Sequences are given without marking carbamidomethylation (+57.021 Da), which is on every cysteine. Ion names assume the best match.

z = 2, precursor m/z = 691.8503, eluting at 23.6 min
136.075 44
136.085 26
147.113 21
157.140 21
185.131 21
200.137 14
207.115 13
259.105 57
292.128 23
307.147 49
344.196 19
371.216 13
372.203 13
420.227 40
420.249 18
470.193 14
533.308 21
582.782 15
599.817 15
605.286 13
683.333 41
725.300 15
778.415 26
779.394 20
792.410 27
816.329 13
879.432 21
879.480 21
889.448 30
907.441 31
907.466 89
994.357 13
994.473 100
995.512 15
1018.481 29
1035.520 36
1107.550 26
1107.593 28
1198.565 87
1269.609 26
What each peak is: 136.075 imm Y; 147.113 y1; 185.131 b2; 605.286 b5; 683.333 parent-NH3²⁺; 778.415 y6; 889.448 y7-H2O; 907.441 y7; 1018.481 y8-NH3; 1035.520 y8; 1198.565 y9; 1269.609 y10
Top candidate: IAYQENFEQLK - near certain, 99%
Monoisotopic mass: 1381.6878 Da
Mass error: -1.3 ppm
Matched intensity: 35%
Backbone bonds with an ion: 6 of 10
Order not fixed by the main ion series: N6-L10

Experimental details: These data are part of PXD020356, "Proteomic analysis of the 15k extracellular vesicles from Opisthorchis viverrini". Source species: Opisthorchis viverrini. The sample: material: extracellular vesicles pelleting at 15,000 g (microvesicles); extract: EV cargo (luminal) proteins. Cleaved with trypsin. The measurements were made on TripleTOF 6600.